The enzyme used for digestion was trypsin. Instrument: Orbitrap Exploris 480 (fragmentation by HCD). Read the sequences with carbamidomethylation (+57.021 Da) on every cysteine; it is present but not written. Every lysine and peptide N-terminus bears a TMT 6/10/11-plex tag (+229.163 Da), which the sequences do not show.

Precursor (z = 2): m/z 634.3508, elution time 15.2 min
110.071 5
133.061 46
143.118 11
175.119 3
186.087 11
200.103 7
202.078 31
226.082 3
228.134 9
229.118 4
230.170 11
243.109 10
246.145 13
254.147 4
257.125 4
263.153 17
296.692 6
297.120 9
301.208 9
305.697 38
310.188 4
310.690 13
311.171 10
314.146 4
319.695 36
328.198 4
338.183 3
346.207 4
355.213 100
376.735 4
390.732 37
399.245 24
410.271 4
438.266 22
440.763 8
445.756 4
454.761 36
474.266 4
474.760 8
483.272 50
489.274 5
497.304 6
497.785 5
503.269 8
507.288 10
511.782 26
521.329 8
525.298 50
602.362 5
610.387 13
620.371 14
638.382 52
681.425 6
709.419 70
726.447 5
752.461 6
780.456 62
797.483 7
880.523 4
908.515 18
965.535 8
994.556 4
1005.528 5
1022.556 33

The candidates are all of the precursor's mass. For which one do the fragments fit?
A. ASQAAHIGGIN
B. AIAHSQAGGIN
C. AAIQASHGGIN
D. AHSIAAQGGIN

AHSIAAQGGIN, listed as D. How many b and y ions does each candidate match? 9 for A, 11 for B, 9 for C and 16 for D.

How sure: confident
Peaks accounted for: 110.071 -> immonium H; 133.061 -> y1; 186.087 -> int QG; 200.103 -> int AQ; 228.134 -> y2-H2O; 229.118 -> y2-NH3; 230.170 -> cleaved tag; 243.109 -> int QGG; 246.145 -> y2; 257.125 -> int AQG; 301.208 -> b1; 314.146 -> int AQGG; 338.183 -> int HSI; 346.207 -> b5-H2O++; 355.213 -> b5++; 390.732 -> b6++; 410.271 -> a2; 438.266 -> b2; 445.756 -> b7-H2O++; 454.761 -> b7++; 474.266 -> b8-H2O++; 474.760 -> b8-NH3++; 483.272 -> b8++; 497.304 -> a3; 503.269 -> b9-NH3++; 507.288 -> b3-H2O; 511.782 -> b9++; 525.298 -> b3; 610.387 -> a4; 620.371 -> b4-H2O; 638.382 -> b4; 681.425 -> a5; 709.419 -> b5; 752.461 -> a6; 780.456 -> b6; 880.523 -> a7; 908.515 -> b7; 965.535 -> b8; 994.556 -> a9; 1005.528 -> b9-NH3; 1022.556 -> b9